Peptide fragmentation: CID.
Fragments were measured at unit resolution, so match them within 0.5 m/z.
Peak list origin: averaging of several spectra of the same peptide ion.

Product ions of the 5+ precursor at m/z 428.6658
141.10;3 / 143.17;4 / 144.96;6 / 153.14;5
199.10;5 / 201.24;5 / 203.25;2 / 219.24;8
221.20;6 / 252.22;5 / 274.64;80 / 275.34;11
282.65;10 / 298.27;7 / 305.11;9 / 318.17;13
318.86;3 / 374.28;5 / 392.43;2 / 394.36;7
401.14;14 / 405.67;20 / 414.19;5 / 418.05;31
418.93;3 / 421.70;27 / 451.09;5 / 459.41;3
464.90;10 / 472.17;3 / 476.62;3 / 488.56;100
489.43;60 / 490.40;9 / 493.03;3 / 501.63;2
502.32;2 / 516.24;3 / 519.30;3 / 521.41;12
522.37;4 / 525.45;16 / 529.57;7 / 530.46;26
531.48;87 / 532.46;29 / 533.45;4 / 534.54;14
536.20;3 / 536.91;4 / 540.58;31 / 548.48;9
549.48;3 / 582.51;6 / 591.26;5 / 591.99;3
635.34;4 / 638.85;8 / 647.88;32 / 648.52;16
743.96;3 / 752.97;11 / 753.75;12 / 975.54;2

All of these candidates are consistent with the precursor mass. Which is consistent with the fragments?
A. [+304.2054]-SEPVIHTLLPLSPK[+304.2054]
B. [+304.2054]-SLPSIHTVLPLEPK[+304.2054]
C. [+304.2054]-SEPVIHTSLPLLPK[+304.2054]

Candidate A, [+304.2054]-SEPVIHTLLPLSPK[+304.2054]. Per candidate, the matched b and y ions number 14 for A, 4 for B and 10 for C.

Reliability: confident, 99%
Annotated peaks: 274.64 [y2++], 318.17 [y3++], 392.43 [b1], 521.41 [b2], 522.37 [b2 13C], 530.46 [y2-H2O], 540.58 [y12+++], 548.48 [y2], 549.48 [y2 13C], 635.34 [y3], 638.85 [b9-H2O++], 647.88 [b9++]